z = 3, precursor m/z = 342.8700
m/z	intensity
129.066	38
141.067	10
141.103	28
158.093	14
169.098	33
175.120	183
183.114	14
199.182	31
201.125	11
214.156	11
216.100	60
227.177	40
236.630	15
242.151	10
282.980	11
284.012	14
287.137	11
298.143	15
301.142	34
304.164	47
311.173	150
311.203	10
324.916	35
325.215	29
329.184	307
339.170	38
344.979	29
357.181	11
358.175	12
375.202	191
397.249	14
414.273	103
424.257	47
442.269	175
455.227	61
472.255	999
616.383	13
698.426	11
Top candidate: LSQLLPAER
ID confidence: 0.99
Mods: none | Precursor mass error: +1.2 ppm | Intensity explained: 90% | Source protein: Sorting nexin-15 (SNX15, Q9NRS6) | Protein's organism: Homo sapiens
Interpreted peaks: 141.103 -> internal-PA-28, 158.093 -> y(1)-17, 169.098 -> internal-PA, 175.120 -> y(1), 183.114 -> b(2)-18, 199.182 -> internal-LL-28, 201.125 -> b(2), 214.156 -> internal-QL-28, 216.100 -> internal-SQ, 227.177 -> internal-LL, 236.630 -> y(4)^2, 242.151 -> internal-QL, 287.137 -> y(2)-17, 298.143 -> internal-PAE, 304.164 -> y(2), 311.173 -> b(3)-18, 329.184 -> b(3), 358.175 -> y(3)-17, 375.202 -> y(3), 414.273 -> a(4), 424.257 -> b(4)-18, 442.269 -> b(4), 455.227 -> y(4)-17, 472.255 -> y(4), 698.426 -> y(6)

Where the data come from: In terms of species, the sample is from Homo sapiens. The peptides come from proteins digested with trypsin. Dissociation method: HCD.